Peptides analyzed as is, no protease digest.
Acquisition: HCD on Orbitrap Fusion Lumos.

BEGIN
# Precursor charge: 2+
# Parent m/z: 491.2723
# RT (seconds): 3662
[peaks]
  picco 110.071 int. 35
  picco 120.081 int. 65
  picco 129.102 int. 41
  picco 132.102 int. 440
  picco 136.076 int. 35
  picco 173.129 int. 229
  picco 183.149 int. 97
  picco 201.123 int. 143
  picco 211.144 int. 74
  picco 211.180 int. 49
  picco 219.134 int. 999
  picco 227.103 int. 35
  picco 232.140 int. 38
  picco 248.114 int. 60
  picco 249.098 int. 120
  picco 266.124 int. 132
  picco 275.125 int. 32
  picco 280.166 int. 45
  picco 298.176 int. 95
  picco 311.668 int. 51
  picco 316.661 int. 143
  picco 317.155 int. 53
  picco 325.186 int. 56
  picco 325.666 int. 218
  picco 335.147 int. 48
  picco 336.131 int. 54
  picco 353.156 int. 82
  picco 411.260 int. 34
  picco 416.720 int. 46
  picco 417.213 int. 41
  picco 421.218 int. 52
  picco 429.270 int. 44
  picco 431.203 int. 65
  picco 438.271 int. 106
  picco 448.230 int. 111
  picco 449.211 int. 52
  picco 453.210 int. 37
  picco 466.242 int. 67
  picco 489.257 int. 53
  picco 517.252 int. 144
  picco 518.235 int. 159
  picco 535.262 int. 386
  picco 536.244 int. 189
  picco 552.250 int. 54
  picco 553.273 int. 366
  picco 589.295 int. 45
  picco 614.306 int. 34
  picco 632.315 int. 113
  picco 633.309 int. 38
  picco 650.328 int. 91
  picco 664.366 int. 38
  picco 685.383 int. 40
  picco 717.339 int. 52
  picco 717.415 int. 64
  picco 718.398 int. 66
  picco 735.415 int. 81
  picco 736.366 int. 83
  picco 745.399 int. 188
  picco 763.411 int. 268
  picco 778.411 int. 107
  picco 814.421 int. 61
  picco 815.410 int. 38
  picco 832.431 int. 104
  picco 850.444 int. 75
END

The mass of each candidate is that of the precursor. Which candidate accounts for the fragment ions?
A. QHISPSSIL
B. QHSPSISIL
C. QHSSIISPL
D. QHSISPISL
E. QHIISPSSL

Candidate D. Matching b and y ions: 6 for A, 6 for B, 6 for C, 11 for D and 5 for E.

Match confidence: confident
Peak identities: 110.07 = immonium H | 132.10 = y1 | 183.15 = int PI-CO | 201.12 = y2-H2O | 211.14 = int PI | 219.13 = y2 | 248.11 = b2-H2O | 249.10 = b2-NH3 | 266.12 = b2 | 280.17 = int ISP-H2O | 298.18 = int ISP | 316.66 = b6-H2O++ | 317.16 = b6-NH3++ | 325.67 = b6++ | 335.15 = b3-H2O | 336.13 = b3-NH3 | 353.16 = b3 | 411.26 = y4-H2O | 416.72 = b8-H2O++ | 417.21 = b8-NH3++ | 429.27 = y4 | 448.23 = b4-H2O | 449.21 = b4-NH3 | 466.24 = b4 | 535.26 = b5-H2O | 536.24 = b5-NH3 | 553.27 = b5 | 632.32 = b6-H2O | 650.33 = b6 | 735.42 = a7 | 745.40 = b7-H2O | 763.41 = b7 | 832.43 = b8-H2O | 850.44 = b8